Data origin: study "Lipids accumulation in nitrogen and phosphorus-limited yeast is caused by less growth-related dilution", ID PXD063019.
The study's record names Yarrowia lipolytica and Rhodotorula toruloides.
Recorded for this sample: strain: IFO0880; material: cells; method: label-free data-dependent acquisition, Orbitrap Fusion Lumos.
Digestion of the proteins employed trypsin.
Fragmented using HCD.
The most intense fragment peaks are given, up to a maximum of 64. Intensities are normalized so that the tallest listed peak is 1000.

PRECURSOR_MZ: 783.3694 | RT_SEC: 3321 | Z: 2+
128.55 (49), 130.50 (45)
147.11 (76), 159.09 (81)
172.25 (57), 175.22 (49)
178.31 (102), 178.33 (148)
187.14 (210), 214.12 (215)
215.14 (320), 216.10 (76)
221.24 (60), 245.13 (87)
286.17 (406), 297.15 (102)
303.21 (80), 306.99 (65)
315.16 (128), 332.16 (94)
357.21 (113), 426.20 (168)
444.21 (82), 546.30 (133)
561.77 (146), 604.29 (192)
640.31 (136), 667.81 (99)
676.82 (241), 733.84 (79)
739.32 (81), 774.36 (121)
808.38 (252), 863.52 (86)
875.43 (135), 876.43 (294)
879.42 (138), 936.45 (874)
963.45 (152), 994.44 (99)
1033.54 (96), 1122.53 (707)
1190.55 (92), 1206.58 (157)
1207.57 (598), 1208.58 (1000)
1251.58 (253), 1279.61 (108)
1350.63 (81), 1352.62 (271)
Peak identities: 147.11 y1, 159.09 imm W, 214.12 b2, 216.10 internal NT, 297.15 b3-H2O, 303.21 y2, 315.16 b3, 426.20 b4-H2O, 444.21 b4, 546.30 y4, 561.77 y9++, 667.81 y11-H2O++, 676.82 y11++, 733.84 y12++, 774.36 prec-H2O++, 808.38 y6, 879.42 y7, 936.45 y8, 1122.53 y9, 1251.58 y10, 1352.62 y11
Peptide call: VNTEWGAFDNERK
Estimated confidence: 99%
PTMs: none; Formula: C68H100N20O23; Calculated monoisotopic mass: 1564.7270 Da; Mass error: -1.8 ppm; Matched intensity: 46%; Cleavages seen: 10 of 12; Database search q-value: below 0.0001; Neutral mass: 1564.724 Da; Order not fixed by the main ion series: F8-D9, N10-E11